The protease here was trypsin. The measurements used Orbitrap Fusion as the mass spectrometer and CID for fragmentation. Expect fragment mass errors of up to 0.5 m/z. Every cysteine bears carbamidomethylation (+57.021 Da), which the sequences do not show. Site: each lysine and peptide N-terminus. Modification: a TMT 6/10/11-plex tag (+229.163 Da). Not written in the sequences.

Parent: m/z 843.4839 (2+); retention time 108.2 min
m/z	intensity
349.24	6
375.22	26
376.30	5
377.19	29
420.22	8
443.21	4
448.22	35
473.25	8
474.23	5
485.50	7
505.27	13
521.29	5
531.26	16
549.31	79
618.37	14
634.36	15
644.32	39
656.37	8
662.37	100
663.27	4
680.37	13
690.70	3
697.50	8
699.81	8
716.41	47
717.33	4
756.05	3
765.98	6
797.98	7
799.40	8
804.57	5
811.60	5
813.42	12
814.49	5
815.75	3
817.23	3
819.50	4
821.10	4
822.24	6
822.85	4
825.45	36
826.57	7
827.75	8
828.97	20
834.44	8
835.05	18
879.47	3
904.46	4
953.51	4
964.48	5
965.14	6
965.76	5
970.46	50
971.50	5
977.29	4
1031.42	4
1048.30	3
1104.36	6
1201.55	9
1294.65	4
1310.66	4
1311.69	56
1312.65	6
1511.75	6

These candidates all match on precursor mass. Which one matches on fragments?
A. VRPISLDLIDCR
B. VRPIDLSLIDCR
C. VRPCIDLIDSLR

C, which is VRPCIDLIDSLR. In terms of matched b and y ions, the counts are 7 for A, 5 for B and 12 for C.

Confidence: firm
Peak identities:
* 375.22 = y3
* 376.30 = y3 isotope
* 656.37 = b9 2+
* 716.41 = y6
* 717.33 = y6 isotope
* 813.42 = y7-H2O
* 834.44 = prec-H2O 2+
* 953.51 = b6-NH3
* 970.46 = b6
* 971.50 = b6 isotope
* 1201.55 = y10
* 1294.65 = b9-NH3
* 1311.69 = b9
* 1312.65 = b9 isotope
* 1511.75 = b11